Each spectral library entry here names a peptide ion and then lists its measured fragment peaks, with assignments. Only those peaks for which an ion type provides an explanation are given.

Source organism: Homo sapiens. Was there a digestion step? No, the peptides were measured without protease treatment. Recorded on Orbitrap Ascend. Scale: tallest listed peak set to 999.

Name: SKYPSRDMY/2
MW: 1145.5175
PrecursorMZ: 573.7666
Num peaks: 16
136.076 82 imm Y
182.081 43 y1
198.124 38 b2-H2O
216.134 272 b2
351.202 16 a3
361.188 100 b3-H2O
379.198 196 b3
384.669 18 y6++
483.229 17 b8++
564.765 19 parent-H2O++
587.261 17 int. PSRDM
671.280 41 y5
750.328 21 y6-H2O
768.335 999 y6
931.399 787 y7
965.445 22 b8
Match confidence: 99%

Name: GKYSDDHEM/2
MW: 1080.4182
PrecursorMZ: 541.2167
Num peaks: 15
136.076 72 imm Y
186.124 372 b2
261.091 139 y2-H2O
331.177 90 b3-H2O
349.188 97 b3
416.160 56 y3
512.708 56 y8++
531.188 82 y4
646.217 63 y5
733.248 296 y6
803.334 283 b7
878.300 79 y7-H2O
896.309 999 y7
932.376 257 b8
1081.429 665 parent
Match confidence: 99%